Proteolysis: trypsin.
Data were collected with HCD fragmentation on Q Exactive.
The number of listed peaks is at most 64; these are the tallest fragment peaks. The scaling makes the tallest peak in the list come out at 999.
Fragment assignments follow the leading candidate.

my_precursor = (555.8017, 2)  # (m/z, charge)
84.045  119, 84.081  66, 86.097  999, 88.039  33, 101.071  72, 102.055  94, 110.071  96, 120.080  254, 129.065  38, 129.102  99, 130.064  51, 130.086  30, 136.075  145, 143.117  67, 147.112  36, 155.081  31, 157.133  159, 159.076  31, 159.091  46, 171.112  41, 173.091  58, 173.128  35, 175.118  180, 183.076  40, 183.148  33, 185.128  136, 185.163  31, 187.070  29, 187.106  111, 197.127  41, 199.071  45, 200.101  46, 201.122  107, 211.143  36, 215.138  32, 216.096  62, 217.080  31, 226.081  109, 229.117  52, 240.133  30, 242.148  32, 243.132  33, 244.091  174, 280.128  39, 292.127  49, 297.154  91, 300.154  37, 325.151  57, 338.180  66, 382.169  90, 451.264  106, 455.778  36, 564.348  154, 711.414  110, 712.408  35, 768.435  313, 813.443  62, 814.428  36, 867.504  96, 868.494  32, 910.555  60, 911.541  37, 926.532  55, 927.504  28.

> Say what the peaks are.
175.12 is y1, 338.18 is y2, 451.26 is y3, 564.35 is y4, 711.41 is y5, 768.44 is y6, 867.50 is y7, 244.09 is b2, 226.08 is b2-H2O, 325.15 is b3-H2O, 382.17 is b4-H2O, 102.06 is a1, 216.10 is a2, 84.05 is imm E-H2O, 86.10 is imm L/I, 120.08 is imm F, 136.08 is imm Y

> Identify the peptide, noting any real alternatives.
{"ENVGFLLYR": "99%"}

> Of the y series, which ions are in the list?
y1, y2, y3, y4, y5, y6 and y7.

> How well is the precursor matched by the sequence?
Taking 555.8007 as the calculated m/z, the error equals +1.7 ppm.